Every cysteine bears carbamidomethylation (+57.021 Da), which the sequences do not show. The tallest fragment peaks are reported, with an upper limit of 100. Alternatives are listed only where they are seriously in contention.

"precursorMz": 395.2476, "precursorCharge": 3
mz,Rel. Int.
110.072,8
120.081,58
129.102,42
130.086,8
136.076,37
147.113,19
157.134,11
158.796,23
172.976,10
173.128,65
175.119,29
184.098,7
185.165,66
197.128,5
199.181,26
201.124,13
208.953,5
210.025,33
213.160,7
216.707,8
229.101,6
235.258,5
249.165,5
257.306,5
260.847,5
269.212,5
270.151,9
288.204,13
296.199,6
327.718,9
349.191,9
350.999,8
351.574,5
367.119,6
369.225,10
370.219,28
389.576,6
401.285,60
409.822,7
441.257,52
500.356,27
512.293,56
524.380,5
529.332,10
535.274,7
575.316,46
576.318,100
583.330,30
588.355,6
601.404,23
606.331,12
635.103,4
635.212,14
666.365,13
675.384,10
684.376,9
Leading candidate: RAAAAAATVLLR
Est. probability: 99%
Could also be: none found
Error: +1.1 ppm
Share of listed intensity explained: 32%
Backbone bonds with an ion: 8 of 11
From protein: Thiamine transporter 1 (SLC19A2, O60779)
Location: 10-21
Protein's organism: Homo sapiens
Residues the ladder does not order: R1-A4
Explained peaks: 401.285 is y3, 512.293 is b6, 441.257 is b5, 583.330 is b7, 175.119 is y1, 370.219 is b4, 500.356 is y4, 601.404 is y5, 666.365 is b8-H2O, 288.204 is y2, 684.376 is b8, 327.718 is y6-H2O++, 389.576 is precursor-NH3+++

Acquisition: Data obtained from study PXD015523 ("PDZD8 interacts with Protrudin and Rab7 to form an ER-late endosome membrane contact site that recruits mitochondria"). The sample was prepared from Homo sapiens. Sample conditions: strain: HCT116; material: cells; treatment: DSP crosslinking; extract: immunoprecipitation, on-bead tryptic digest. The digesting enzyme was trypsin. Measurements were performed with Q Exactive Plus as the instrument. Fragment m/z values are singly charged equivalents where a charge could be assigned, and as recorded otherwise.